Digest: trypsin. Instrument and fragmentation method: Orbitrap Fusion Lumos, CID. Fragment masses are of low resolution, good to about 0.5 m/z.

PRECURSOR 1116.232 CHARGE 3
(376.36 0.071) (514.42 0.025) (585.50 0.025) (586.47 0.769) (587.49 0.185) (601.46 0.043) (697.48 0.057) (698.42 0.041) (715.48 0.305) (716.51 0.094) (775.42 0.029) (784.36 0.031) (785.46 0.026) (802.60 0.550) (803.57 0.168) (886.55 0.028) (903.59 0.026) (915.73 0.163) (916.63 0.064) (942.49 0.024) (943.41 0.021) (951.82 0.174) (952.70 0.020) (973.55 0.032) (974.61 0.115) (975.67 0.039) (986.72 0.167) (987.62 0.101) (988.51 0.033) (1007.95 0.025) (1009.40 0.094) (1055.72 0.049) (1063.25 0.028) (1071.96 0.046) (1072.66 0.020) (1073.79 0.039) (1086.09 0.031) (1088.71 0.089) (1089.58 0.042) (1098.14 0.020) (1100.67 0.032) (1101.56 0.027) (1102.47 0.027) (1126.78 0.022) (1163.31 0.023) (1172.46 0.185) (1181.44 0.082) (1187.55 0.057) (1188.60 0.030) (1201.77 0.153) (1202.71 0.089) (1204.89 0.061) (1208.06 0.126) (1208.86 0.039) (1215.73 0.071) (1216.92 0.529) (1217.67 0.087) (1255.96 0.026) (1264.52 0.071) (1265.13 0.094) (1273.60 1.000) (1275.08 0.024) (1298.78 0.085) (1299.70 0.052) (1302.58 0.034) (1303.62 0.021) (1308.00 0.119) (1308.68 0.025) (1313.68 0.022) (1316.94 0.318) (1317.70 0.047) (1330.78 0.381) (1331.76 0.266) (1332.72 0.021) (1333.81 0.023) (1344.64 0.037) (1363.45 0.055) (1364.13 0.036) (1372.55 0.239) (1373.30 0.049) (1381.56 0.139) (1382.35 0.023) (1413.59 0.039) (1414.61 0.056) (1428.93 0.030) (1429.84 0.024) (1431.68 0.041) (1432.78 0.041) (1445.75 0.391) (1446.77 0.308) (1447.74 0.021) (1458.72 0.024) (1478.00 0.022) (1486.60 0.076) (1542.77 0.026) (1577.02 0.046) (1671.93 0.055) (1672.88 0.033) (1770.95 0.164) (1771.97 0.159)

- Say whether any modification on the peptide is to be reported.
  Yes, this peptide has a TMT 6/10/11-plex tag on the N-terminus and a TMT 6/10/11-plex tag on K28.

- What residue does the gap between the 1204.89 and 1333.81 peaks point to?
  Spacing 128.92 -> glutamate (E), residue mass 129.04.

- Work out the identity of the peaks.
  376.36 y1 | 586.47 y3 | 802.60 y5 | 915.73 y6 | 986.72 y7 | 1204.89 y9 | 1333.81 y10 | 1577.02 y13 | 951.82 y16^2 | 1009.40 y17^2 | 1073.79 y18^2 | 514.42 b3 | 601.46 b4 | 903.59 b7 | 974.61 b8 | 1088.71 b9 | 1201.77 b10 | 1330.78 b11 | 1445.75 b12 | 1542.77 b13 | 1671.93 b14 | 1770.95 b15 | 1181.44 b21^2 | 1216.92 b22^2 | 1381.56 b25^2 | 1100.67 y8-17 | 715.48 b5 or y4 | 1308.00 b24-18^2 or y23-18^2 | 1316.94 y23^2 or b24^2 | 587.49 y3 M+1 | 803.57 y5 M+1 | 916.63 y6 M+1 | 975.67 b8 M+1 | 987.62 y7 M+1 | 1089.58 b9 M+1 | 1101.56 y8-17 M+1 | 1202.71 b10 M+1 | 1331.76 b11 M+1 | 1446.77 b12 M+1 | 1672.88 b14 M+1 | 1771.97 b15 M+1

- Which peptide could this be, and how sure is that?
  (tmt)-GINSNSTANLEDPEVGDAESMAISEPIK(tmt)
Match probability: 0.99